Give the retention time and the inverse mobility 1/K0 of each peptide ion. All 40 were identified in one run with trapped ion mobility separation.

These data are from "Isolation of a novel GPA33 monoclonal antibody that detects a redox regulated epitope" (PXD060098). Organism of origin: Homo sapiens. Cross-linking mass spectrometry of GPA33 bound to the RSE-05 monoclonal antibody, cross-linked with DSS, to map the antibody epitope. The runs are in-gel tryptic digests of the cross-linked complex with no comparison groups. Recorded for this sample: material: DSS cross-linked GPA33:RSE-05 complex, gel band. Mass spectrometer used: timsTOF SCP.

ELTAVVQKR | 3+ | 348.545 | 23.5 min | 0.724
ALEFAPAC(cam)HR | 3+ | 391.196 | 31.3 min | 0.735
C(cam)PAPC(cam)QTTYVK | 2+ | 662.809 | 24.5 min | 0.927
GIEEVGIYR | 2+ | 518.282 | 37.3 min | 0.853
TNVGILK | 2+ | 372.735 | 29.7 min | 0.741
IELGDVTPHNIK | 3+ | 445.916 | 39.1 min | 0.792
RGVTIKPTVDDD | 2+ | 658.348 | 27.2 min | 0.930
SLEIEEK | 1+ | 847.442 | 25.3 min | 1.344
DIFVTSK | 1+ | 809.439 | 32.2 min | 1.324
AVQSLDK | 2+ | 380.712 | 15.1 min | 0.726
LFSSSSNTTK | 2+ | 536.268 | 20.0 min | 0.842
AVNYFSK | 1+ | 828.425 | 27.3 min | 1.347
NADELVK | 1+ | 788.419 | 20.0 min | 1.312
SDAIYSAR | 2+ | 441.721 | 21.2 min | 0.796
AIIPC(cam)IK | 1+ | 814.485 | 42.0 min | 1.337
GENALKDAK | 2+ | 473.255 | 12.2 min | 0.807
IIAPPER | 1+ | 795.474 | 25.7 min | 1.346
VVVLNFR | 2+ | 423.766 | 44.9 min | 0.797
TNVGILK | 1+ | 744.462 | 29.7 min | 1.280
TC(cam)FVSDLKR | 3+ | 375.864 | 30.4 min | 0.714
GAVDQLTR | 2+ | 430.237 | 24.0 min | 0.776
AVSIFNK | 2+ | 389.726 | 33.6 min | 0.738
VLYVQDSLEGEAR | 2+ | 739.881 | 41.6 min | 1.019
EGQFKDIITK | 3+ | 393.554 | 32.7 min | 0.731
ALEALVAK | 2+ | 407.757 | 34.3 min | 0.772
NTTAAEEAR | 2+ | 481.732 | 10.9 min | 0.805
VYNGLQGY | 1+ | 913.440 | 36.4 min | 1.363
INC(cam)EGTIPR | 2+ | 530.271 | 25.3 min | 0.846
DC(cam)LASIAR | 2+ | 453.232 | 31.4 min | 0.810
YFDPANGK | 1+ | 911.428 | 24.7 min | 1.363
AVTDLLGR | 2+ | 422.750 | 39.1 min | 0.781
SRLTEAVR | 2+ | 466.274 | 19.2 min | 0.824
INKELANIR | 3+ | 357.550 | 26.1 min | 0.737
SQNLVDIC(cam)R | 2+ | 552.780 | 33.9 min | 0.857
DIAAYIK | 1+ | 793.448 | 38.7 min | 1.319
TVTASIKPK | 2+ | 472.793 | 19.1 min | 0.847
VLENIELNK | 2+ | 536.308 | 36.9 min | 0.856
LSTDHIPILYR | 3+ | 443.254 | 46.9 min | 0.754
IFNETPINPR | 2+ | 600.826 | 38.0 min | 0.930
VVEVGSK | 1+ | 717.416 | 15.1 min | 1.258